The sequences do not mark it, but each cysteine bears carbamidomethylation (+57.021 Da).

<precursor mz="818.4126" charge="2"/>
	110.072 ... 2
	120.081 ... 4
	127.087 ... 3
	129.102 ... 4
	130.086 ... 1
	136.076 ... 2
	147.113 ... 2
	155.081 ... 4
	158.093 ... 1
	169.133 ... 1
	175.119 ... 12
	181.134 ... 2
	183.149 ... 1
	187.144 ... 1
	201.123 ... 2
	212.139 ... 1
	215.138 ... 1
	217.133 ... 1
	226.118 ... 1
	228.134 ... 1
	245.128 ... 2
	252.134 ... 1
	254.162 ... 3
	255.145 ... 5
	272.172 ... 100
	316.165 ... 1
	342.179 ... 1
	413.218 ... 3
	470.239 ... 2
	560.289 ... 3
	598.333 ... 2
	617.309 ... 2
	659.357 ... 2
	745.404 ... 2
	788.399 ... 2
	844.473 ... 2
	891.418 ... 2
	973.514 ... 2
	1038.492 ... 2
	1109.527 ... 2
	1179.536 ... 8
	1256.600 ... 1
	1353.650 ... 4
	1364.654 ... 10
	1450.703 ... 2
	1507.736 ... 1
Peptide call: KGPPFAFVEFEDPR
Estimated confidence: 99%
Modified residues: none
Molecular formula: C78H110N18O21
Theoretical neutral mass: 1634.8093 Da
Matched intensity: 83%
Bond coverage: 11 of 13
Peak identities: 272.172 = y2 | 175.119 = y1 | 1364.654 = b12 | 255.145 = y2-17 | 1353.650 = y11 | 120.081 = imm F | 155.081 = internal-GP | 127.087 = internal-GP-28 | 560.289 = internal-PPFAF | 413.218 = internal-PPFA | 254.162 = y2-18 | 598.333 = b6 | 844.473 = b8 | 659.357 = internal-PPFAFV | 745.404 = b7 | 1038.492 = y8 | 1109.527 = y9 | 245.128 = internal-PF | 1450.703 = y12 | 973.514 = b9 | 891.418 = y7 | 217.133 = internal-PF-28 | 342.179 = internal-PPF | 316.165 = internal-PFA | 252.134 = internal-GPP | 1507.736 = y13 | 1256.600 = y10 | 158.093 = y1-17

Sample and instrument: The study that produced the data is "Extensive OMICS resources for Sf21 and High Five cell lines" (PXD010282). The study's record names Spodoptera frugiperda and Trichoplusia ni. The sample: strain: Sf21; material: cells; extract: tryptic peptides, high pH reversed-phase prefractionated; method: MaxQuant Andromeda peak list, HCD FTMS. Protein cleavage by trypsin. Note that fragments of known charge are reported as if singly charged.